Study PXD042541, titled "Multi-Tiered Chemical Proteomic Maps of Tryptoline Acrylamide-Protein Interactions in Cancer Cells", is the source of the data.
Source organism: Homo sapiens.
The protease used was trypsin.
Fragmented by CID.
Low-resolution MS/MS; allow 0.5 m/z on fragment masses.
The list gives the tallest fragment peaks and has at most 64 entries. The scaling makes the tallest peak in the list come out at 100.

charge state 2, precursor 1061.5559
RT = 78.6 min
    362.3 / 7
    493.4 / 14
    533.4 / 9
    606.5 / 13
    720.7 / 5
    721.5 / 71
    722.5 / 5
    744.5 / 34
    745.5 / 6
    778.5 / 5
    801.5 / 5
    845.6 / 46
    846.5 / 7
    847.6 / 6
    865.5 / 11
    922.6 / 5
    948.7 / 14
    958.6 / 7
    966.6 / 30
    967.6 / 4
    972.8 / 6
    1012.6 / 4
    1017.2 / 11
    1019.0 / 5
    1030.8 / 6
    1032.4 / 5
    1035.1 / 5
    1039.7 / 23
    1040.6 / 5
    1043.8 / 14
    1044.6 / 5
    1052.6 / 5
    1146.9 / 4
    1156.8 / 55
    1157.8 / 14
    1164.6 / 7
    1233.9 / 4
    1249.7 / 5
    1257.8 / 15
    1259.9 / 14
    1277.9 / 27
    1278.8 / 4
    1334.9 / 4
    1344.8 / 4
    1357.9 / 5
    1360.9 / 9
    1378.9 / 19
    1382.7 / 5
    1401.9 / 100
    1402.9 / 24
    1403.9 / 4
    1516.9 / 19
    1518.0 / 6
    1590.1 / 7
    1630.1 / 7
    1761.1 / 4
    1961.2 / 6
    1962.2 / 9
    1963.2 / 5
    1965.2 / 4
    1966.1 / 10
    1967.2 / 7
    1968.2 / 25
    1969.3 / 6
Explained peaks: y4 (533.4); y6 +PN (744.5); y7 +T (845.6); y8 +I (958.6); y10 +PT (1156.8); y11 +T (1257.8); y12 +S (1344.8); y13 +G (1401.9); y14 +D (1516.9); y15 +I (1630.1); y16 +M (1761.1); b1 +(tmtpro)-G (362.3); b2 +M (493.4); b3 +I (606.5); b4 +D (721.5); b5 +G (778.5); b6 +S (865.5); b7 +T (966.6); b9 +PT (1164.6); b10 +I (1277.9); b11 +T (1378.9); b13 +PN (1590.1); b7-H2O (948.7); b10-H2O (1259.9); b11-H2O (1360.9); precursor-H2O++ (1052.6); b4 isotope (722.5); y6 isotope (745.5); y7 isotope (846.5); b7 isotope (967.6); y10 isotope (1157.8); b10 isotope (1278.8); y13 isotope (1402.9); y14 isotope (1518.0)
Top candidate: (tmtpro)-GMIDGSTPTITPNPNFR, probability 99%
Modified residues: a TMTpro tag on the N-terminus
Elemental formula: C86[13C]7H149N23[15N]2O29S
Cleavages seen: 11 of 16
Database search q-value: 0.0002
Protein match: Midasin (MDN1, Q9NU22)
Position in protein: 2271-2287
Protein's organism: Homo sapiens
Observed mass: 2121.097 Da
Order taken from the database: P8-T9, P12-N13, P14-R17